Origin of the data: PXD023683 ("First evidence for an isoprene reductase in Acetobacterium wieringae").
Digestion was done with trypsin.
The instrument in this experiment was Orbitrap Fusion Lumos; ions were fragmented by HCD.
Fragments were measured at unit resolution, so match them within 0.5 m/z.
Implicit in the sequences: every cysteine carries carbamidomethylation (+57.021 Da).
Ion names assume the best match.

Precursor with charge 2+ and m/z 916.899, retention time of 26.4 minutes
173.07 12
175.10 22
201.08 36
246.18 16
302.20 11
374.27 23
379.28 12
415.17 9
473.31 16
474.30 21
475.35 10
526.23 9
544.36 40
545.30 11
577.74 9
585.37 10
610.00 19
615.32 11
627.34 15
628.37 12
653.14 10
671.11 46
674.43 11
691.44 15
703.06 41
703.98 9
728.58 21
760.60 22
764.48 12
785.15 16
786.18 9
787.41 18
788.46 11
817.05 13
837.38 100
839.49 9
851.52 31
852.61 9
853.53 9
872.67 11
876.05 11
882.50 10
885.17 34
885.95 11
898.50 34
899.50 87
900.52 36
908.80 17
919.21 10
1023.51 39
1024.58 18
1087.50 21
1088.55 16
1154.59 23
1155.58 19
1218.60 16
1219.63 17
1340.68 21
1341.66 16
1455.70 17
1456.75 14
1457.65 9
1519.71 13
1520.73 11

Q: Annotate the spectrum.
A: 173.07 is a2 | 175.10 is y1 | 201.08 is b2 | 246.18 is y2 | 374.27 is y3 | 526.23 is y5-H2O | 544.36 is y5 | 545.30 is y5 isotope | 610.00 is y11++ | 615.32 is b6 | 674.43 is y12++ or y6-NH3 | 691.44 is y6 | 703.06 is y13++ | 760.60 is y14++ | 817.05 is y15++ | 1087.50 is y10 | 1088.55 is y10 isotope | 1218.60 is y11 | 1519.71 is y14 | 1520.73 is y14 isotope

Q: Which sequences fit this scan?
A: AEIDGEMGDSHM(+15.99)GLQAR
Posterior probability: 85%
Next best: AEIDGEM(+15.99)GDSHMGLQAR, 15%
Same sequence; the site is what is uncertain.

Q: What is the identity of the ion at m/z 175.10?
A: The signal at m/z 175.10 is annotated y1: the last residue (R), charge 1+.

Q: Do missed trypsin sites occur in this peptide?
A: No.